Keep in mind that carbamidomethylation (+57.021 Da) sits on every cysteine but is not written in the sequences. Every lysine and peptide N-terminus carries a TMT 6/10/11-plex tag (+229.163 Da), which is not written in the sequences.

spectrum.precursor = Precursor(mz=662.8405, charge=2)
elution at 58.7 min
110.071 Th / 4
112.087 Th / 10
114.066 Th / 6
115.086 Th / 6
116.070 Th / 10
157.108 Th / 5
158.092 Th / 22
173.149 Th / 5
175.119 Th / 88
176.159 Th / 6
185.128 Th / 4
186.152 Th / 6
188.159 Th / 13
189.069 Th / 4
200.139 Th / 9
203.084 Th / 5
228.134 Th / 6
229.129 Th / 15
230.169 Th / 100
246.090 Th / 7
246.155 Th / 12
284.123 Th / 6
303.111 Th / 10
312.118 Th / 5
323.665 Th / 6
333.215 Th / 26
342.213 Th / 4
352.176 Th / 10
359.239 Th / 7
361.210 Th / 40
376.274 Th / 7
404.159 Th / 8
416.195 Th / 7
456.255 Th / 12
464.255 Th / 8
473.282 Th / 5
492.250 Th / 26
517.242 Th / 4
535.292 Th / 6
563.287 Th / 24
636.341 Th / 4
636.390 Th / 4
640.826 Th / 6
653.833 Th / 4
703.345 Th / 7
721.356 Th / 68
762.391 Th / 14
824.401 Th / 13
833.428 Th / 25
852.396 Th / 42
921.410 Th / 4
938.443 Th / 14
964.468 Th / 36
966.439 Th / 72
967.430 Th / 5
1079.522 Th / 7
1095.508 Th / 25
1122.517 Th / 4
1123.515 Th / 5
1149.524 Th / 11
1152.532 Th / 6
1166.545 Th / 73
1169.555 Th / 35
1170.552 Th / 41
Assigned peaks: {"immonium R-NH3": 112.087, "y1-H2O": 157.108, "y1-NH3": 158.092, "y1": 175.119, "int(IA)": 185.128, "int(GM)": 189.069, "int(NI-CO)": 200.139, "int(MA)": 203.084, "int(NI)": 228.134, "y2-NH3": 229.129, "whole tag": 230.169, "int(MN)": 246.090, "y2": 246.155, "int(GMN)": 303.111, "a1": 333.215, "y3-NH3": 342.213, "y3": 359.239, "b1": 361.210, "int(TGMN)": 404.159, "int(GMNI)": 416.195, "y4-NH3": 456.255, "a2": 464.255, "y4": 473.282, "b2": 492.250, "a3": 535.292, "b3": 563.287, "p-H2O++": 653.833, "b5-H2O": 703.345, "b5": 721.356, "y7": 762.391, "a6": 824.401, "y8": 833.428, "b6": 852.396, "a7": 938.443, "y9": 964.468, "b7": 966.439, "b8": 1079.522}
Interpretation: MMATGMNIAR
Reliability: 99%
Elemental formula: C51[13C]4H98N15[15N]O15S3
Monoisotopic mass: 1323.6664 Da
Matched intensity: 71%
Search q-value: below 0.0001
Source protein: Pyruvate kinase (Pyk, O62619)
Organism: Drosophila melanogaster
Stretches of unproven order: T4-G5

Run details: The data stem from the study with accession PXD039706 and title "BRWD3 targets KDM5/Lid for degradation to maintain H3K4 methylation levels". Biological source: Drosophila melanogaster. Sample details: material: embryos; time: 18-24 h after egg laying; extract: anti-HA immunoprecipitation; mixed conditions: BRWD3-HA IP and Oregon-R control IP, 3 replicates each. Enzyme used for proteolysis: trypsin. Run on Orbitrap Fusion, fragmented with HCD.